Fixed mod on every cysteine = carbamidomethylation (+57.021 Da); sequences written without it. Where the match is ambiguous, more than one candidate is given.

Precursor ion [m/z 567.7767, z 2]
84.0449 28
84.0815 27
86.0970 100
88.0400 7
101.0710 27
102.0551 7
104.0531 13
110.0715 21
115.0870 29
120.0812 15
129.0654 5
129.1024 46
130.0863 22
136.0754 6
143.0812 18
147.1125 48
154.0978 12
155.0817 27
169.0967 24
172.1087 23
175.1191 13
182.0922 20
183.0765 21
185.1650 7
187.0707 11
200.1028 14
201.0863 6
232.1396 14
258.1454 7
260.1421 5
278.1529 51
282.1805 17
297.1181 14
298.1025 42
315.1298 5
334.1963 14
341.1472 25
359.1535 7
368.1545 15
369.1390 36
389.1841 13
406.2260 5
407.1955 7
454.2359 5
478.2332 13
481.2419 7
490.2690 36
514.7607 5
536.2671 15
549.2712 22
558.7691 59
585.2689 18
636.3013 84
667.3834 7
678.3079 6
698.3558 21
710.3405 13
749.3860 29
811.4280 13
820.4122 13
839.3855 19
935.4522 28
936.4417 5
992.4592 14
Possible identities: {"QADALSAAEMK": "confident"}
Modifications: none; Formula: C46H79N13O18S; Calculated mass: 1133.5387 Da; Backbone bonds with an ion: 9 of 10; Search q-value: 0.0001; From protein: glycine--tRNA ligase (TGGT1_256990, S7UYX0); Position in protein: 261-271; Taxon: Toxoplasma gondii; Neutral mass: 1133.539 Da; Order not fixed by the main ion series: Q1-A2
Interpreted peaks:
m/z 84.04: imm. E-H2O
m/z 84.08: imm. K-NH3
m/z 86.10: imm. L/I
m/z 88.04: imm. D
m/z 101.07: a1
m/z 102.06: imm. E
m/z 104.05: imm. M
m/z 115.09: internal AA-CO
m/z 129.10: y1-H2O
m/z 130.09: y1-NH3
m/z 143.08: internal AA
m/z 147.11: y1
m/z 172.11: a2
m/z 182.09: b2-H2O
m/z 183.08: b2-NH3
m/z 187.07: internal AD
m/z 200.10: b2
m/z 201.09: internal AE
m/z 260.14: y2-H2O
m/z 278.15: y2
m/z 297.12: b3-H2O
m/z 298.10: b3-NH3
m/z 315.13: b3
m/z 359.15: internal SAAE
m/z 368.15: b4-H2O
m/z 369.14: b4-NH3
m/z 389.18: y3-H2O
m/z 407.20: y3
m/z 478.23: y4
m/z 481.24: b5-H2O
m/z 549.27: y5
m/z 558.77: precursor-H2O++
m/z 636.30: y6
m/z 710.34: b8-H2O
m/z 749.39: y7
m/z 839.39: b9-H2O
m/z 935.45: y9

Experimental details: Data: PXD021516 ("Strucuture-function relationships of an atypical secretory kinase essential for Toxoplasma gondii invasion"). Derived from Toxoplasma gondii GT1. Proteins were digested with trypsin. Run on Q Exactive Plus.